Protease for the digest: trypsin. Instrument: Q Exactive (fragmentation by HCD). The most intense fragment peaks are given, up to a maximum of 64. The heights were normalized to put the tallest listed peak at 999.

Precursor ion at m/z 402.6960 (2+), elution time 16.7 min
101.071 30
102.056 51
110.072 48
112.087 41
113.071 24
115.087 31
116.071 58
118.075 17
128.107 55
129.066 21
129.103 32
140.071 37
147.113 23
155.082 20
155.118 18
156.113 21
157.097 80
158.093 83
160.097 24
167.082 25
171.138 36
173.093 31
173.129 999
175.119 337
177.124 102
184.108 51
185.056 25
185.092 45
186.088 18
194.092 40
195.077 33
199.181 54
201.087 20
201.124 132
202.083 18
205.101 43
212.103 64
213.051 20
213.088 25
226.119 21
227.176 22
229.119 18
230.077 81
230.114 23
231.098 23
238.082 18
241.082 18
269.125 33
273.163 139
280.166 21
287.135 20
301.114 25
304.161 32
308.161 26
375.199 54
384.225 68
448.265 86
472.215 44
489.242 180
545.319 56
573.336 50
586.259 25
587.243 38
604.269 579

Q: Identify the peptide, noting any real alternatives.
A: SLDNAER
Chance of being right: 0.99
Runners-up: n/a

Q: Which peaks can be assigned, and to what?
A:
| m/z | ion |
|---|---|
| 102.06 | Imm-E |
| 112.09 | Imm-R-NH3 |
| 158.09 | y1-NH3 |
| 173.09 | int AE-CO |
| 173.13 | a2 |
| 175.12 | y1 |
| 186.09 | int NA |
| 201.09 | int AE |
| 201.12 | b2 |
| 202.08 | int DN-CO |
| 229.12 | int LD |
| 230.08 | int DN |
| 287.14 | y2-NH3 |
| 301.11 | int DNA |
| 304.16 | y2 |
| 375.20 | y3 |
| 472.22 | y4-NH3 |
| 489.24 | y4 |
| 586.26 | y5-H2O |
| 587.24 | y5-NH3 |
| 604.27 | y5 |

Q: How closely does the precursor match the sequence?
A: The computed m/z is 402.6959; the error is therefore +0.1 ppm.

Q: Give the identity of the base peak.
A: The peak at m/z 173.129 is the ion a2, which here means the first 2 residues (SL), charge 1+, minus CO.